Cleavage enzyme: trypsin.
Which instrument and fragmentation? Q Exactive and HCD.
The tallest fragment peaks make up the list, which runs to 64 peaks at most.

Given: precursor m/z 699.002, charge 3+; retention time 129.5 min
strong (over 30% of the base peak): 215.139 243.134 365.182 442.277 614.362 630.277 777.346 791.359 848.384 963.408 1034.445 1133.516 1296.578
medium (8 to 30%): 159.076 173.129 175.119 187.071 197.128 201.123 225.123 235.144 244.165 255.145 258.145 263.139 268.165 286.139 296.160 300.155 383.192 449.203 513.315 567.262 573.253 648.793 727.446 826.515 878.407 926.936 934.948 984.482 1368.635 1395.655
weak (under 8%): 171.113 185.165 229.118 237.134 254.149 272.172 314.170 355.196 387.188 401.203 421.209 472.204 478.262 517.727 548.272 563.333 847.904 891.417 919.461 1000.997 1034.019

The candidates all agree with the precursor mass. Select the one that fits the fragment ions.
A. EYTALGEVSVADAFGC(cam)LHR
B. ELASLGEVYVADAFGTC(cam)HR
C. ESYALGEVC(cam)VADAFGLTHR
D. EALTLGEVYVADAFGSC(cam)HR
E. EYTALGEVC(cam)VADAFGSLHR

Answer: B
b and y ions that find a matching peak: 1 for A, 21 for B, 1 for C, 4 for D and 1 for E.

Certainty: 99%
Matched peaks:
mz,ion
1034.445,y9
215.139,a2
1133.516,y10
963.408,y8
848.384,y7
1296.578,y11
630.277,y5
777.346,y6
791.359,y14(2+)
243.134,b2
286.139,int GEV
383.192,b4-18
648.793,y11(2+)
449.203,int GEVY
263.139,int VY
175.119,y1
296.160,b3-18
187.071,int GE
225.123,b2-18
173.129,int SL-28
235.144,int VY-28
1395.655,y12
300.155,int LGE
159.076,int AS
926.936,y17(2+)
258.145,int SLG
567.262,y10(2+)
201.123,int SL
573.253,y4
517.727,y9(2+)
847.904,y15(2+)
891.417,y16(2+)
171.113,int LG
387.188,int SLGE
472.204,y3
314.170,b3
229.118,int EV
401.203,b4